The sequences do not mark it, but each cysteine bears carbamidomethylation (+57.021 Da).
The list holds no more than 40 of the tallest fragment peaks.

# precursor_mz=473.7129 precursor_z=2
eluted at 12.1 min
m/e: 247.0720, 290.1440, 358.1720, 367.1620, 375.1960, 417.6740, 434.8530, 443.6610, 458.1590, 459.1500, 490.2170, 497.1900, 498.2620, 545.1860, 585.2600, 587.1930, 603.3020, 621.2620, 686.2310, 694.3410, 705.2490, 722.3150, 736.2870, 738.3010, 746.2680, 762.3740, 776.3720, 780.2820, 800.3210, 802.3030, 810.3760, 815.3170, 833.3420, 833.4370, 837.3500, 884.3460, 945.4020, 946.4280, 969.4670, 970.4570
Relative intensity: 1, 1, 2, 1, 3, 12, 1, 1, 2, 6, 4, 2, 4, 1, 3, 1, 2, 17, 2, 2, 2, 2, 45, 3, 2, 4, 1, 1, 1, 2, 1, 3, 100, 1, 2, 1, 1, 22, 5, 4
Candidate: LPDMDGGNK 99%
Modifications: none; Formula: C38H63N11O15S; Intensity explained: 74%; Bonds covered: 6 of 8; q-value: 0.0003; Protein's organism: Periconia digitata; Precursor neutral mass: 945.411 Da; Order taken from the database: G6-N8
Fragment ions:
  247.0720 internal DM
  358.1720 y4-NH3
  375.1960 y4
  459.1500 internal PDMD
  490.2170 y5
  621.2620 y6
  736.2870 y7
  800.3210 b8
  833.3420 y8
  946.4280 parent

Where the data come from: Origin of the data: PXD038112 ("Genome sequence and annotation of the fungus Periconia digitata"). The biological source of the sample is Periconia digitata. Sample conditions: strain: Y3 (CNCM I-4278); material: mycelium. Enzymatic digestion was performed using trypsin. Run on timsTOF Pro.